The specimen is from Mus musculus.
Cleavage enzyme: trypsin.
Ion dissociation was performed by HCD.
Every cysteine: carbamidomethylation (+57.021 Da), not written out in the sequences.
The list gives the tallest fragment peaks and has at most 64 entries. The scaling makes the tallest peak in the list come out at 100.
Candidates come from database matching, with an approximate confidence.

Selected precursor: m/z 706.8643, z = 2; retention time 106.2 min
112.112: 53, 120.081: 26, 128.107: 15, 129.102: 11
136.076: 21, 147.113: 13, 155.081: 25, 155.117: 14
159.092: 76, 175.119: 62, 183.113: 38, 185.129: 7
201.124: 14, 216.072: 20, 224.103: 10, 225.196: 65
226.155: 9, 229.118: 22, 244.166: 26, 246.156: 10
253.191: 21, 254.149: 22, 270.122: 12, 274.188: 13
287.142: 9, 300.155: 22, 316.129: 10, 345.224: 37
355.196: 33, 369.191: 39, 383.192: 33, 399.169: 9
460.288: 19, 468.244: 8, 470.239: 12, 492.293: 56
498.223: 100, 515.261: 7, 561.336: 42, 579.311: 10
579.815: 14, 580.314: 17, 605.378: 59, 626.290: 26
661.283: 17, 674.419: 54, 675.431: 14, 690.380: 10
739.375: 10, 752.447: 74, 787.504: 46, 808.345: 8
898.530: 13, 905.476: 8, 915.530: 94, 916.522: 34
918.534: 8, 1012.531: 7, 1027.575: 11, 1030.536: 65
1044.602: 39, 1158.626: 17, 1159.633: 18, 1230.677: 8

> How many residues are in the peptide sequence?
It has 12 residues.

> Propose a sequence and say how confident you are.
1. [Gln->pyro-Glu]-QSALDYFLFAVR (confidence 99%)

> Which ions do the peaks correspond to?
175.119 [y1]; 274.188 [y2]; 345.224 [y3]; 492.293 [y4]; 605.378 [y5]; 752.447 [y6]; 1030.536 [y8]; 383.192 [b4]; 498.223 [b5]; 661.283 [b6]; 808.345 [b7]; 1012.531 [y8-H2O]; 355.196 [a4]; 300.155 [internal-ALD]; 120.081 [imm(F)]; 136.076 [imm(Y)]

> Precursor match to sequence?
The error is +0.3 ppm relative to the theoretical m/z of 706.8641.

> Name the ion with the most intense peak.
m/z 498.223: b5, the first 5 residues (QSALD), charge 1+.

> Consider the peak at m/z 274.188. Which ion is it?
m/z 274.188 = y2; the last 2 residues (VR), charge 1+.

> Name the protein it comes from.
Opioid growth factor receptor (Ogfr, Q99PG2), residues 241 to 252.